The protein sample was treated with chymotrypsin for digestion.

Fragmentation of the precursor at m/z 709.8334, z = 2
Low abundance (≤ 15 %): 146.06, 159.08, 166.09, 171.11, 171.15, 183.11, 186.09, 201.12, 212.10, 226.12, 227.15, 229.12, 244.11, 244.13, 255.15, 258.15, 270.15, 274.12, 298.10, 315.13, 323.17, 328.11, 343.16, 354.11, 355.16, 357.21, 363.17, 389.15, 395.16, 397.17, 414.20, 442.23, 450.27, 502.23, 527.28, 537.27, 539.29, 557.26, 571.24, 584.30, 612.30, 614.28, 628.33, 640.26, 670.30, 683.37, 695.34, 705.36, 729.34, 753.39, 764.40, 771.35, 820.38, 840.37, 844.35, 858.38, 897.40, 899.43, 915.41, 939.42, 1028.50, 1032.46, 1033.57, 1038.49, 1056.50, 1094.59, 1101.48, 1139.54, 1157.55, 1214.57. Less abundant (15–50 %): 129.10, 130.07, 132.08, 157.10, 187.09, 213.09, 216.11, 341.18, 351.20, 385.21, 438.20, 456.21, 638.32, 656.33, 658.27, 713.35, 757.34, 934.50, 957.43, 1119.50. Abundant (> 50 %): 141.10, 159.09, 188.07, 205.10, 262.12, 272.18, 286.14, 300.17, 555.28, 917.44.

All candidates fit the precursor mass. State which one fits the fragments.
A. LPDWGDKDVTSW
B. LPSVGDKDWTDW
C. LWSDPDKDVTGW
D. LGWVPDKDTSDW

Option C: LWSDPDKDVTGW.

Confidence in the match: 0.99
Peaks accounted for:
272.18	a2
917.44	y8
205.10	y1
159.09	Imm-W
262.12	y2
300.17	b2
555.28	int PDKDV
456.21	int DPDK
187.09	y1-H2O
656.33	int PDKDVT
341.18	int PDK
1119.50	y10
957.43	b8
1056.50	b9
899.43	y8-H2O
244.11	y2-H2O
705.36	y6
939.42	b8-H2O
258.15	int VTG
363.17	y3
1032.46	y9
389.15	int WSD
1101.48	y10-H2O
1028.50	a9
502.23	b4
1038.49	b9-H2O
328.11	int DPD
1157.55	b10
1139.54	b10-H2O
820.38	y7
1214.57	b11